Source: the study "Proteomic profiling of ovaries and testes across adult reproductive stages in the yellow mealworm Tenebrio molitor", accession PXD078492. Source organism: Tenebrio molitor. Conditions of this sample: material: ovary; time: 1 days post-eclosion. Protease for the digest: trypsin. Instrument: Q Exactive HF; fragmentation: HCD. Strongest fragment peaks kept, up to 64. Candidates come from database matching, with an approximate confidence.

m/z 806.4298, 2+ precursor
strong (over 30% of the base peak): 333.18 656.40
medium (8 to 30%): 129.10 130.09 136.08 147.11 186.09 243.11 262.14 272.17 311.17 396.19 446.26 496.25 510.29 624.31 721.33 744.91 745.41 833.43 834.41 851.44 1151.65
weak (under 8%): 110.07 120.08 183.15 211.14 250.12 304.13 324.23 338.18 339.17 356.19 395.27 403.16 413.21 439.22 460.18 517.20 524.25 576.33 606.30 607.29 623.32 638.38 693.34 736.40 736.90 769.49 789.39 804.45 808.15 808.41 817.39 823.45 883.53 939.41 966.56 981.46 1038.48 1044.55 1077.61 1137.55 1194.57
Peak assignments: y1 +K (147.11); y2 +D (262.14); y3 +A (333.18); y4 +L (446.26); y6 +PL (656.40); y7 +I (769.49); y8 +N (883.53); b2 +QG (186.09); b3 +G (243.11); b4 +L (356.19); b5 +G (413.21); y1-H2O (129.10); y1-NH3 (130.09); y6-H2O (638.38); b4-H2O (338.18); b4-NH3 (339.17); b5-NH3 (396.19); b6-NH3 (524.25); internal IP-CO (183.15); internal IP (211.14); internal IPL (324.23); internal PLLA (395.27); internal PLLAD (510.29)
Possible peptides:
* QGGLGQM[+57.0215]NIPLLADK (0.70)
Precursor neutral mass: 1610.845 Da